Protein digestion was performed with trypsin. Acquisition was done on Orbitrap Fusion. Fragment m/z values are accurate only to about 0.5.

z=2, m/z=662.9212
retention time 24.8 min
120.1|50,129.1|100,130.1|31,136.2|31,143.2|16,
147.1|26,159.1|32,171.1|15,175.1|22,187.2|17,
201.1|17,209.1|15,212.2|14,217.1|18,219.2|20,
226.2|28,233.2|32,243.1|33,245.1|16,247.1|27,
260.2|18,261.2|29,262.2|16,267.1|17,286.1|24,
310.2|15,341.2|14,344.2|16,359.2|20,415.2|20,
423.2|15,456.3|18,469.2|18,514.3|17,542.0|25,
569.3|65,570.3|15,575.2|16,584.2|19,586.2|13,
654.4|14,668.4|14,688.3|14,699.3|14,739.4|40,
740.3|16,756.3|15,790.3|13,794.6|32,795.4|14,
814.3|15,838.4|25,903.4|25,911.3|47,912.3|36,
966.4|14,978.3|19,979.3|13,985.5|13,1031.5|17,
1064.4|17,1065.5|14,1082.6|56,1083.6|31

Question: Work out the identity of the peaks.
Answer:
m/z 147.1: y1 +K
m/z 260.2: y2 +L
m/z 359.2: y3 +V
m/z 569.3: y5 +PI
m/z 668.4: y6 +V
m/z 739.4: y7 +A
m/z 838.4: y8 +V
m/z 985.5: y9 +F
m/z 1082.6: y10 +P
m/z 542.0: y10++
m/z 243.1: b2 +KN
m/z 586.2: b5 +PFV
m/z 756.3: b7 +AV
m/z 966.4: b9 +PI
m/z 129.1: y1-H2O
m/z 341.2: y3-H2O
m/z 226.2: b2-NH3
m/z 469.2: b4-H2O
m/z 120.1: immonium F
m/z 570.3: y5 M+1
m/z 740.3: y7 M+1
m/z 1083.6: y10 M+1

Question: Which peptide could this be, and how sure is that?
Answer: KNPFVAVPIVLK - 99%

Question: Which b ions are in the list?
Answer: b2, b5, b7 and b9.